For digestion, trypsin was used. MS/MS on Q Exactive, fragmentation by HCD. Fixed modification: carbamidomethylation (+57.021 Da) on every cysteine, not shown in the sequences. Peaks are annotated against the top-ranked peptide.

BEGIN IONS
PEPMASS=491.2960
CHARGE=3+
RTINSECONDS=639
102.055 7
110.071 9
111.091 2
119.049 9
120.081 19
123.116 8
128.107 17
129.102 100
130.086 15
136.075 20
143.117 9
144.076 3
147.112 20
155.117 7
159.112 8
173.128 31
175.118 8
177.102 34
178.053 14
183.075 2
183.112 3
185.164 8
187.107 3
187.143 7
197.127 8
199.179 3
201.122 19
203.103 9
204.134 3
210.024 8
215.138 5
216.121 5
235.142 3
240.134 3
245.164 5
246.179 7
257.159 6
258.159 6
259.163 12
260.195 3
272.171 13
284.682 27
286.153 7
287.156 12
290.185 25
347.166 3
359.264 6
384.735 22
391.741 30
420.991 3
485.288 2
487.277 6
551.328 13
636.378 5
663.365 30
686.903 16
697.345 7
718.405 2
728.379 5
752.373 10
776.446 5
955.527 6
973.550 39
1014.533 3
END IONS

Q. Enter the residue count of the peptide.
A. Its length is 14 residues.

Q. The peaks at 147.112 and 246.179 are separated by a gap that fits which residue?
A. The spacing of 99.067 matches valine (V), whose residue mass is 99.068.

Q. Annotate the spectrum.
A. 129.102 [y(1)-H2O], 973.550 [y(9)], 173.128 [a(2)], 147.112 [y(1)], 201.122 [b(2)], 686.903 [y(13)++], 130.086 [y(1)-NH3], 551.328 [y(10)++], 246.179 [y(2)], 102.055 [Imm-E], 487.277 [y(9)++], 359.264 [y(3)], 636.378 [y(12)++], 240.134 [b(3)-H2O], 183.112 [b(2)-H2O], 485.288 [precursor-H2O+++]

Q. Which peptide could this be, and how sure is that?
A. VTGIKPTSESILVK
Estimated probability: 99%

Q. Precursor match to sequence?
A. The calculated m/z comes out at 491.2959, for an error of +0.3 ppm.

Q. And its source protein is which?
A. EGF-like domain-containing protein (DDB_G0272492, Q8T282, Dictyostelium discoideum), residues 989 to 1002.

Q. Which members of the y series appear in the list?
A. y1, y2, y3, y9, y10, y12 and y13.

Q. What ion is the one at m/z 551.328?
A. The peak at m/z 551.328 is the ion y(10)++, which here means the last 10 residues (KPTSESILVK), charge 2+.